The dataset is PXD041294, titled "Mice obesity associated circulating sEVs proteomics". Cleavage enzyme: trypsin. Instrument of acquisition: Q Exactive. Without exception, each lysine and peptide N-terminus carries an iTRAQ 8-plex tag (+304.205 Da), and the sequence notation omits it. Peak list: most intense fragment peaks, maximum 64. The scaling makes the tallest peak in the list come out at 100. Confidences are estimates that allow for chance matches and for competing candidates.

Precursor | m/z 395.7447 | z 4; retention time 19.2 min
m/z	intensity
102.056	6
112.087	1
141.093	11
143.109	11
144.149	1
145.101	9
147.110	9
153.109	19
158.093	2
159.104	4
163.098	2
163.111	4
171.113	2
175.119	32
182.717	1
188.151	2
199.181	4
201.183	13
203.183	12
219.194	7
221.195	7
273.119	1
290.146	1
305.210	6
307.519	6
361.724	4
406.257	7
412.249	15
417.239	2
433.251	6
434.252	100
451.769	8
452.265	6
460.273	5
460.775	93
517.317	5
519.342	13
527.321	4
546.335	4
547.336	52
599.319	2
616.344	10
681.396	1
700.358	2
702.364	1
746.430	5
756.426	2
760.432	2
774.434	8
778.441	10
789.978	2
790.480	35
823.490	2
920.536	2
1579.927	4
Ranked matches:
* ELLPTKDR, probability 99%
Theoretical neutral mass: 1578.9555 Da
Error: -3.6 ppm
Bond coverage: 7 of 7
Ion assignments: 175.119 y1, 290.146 y2, 361.724 y3²⁺, 823.490 y4, 412.249 y4²⁺, 920.536 y5, 460.775 y5²⁺, 307.519 y5³⁺, 517.317 y6²⁺, 434.252 b1, 547.336 b2, 158.093 y1-NH3, 273.119 y2-NH3, 451.769 y5-H2O²⁺, 452.265 y5-NH3²⁺, 406.257 a1, 519.342 a2, 527.321 p³⁺, 790.480 p²⁺, 746.430 internal PTKD, 102.056 imm. E, 112.087 imm. R-NH3, 305.210 cleaved tag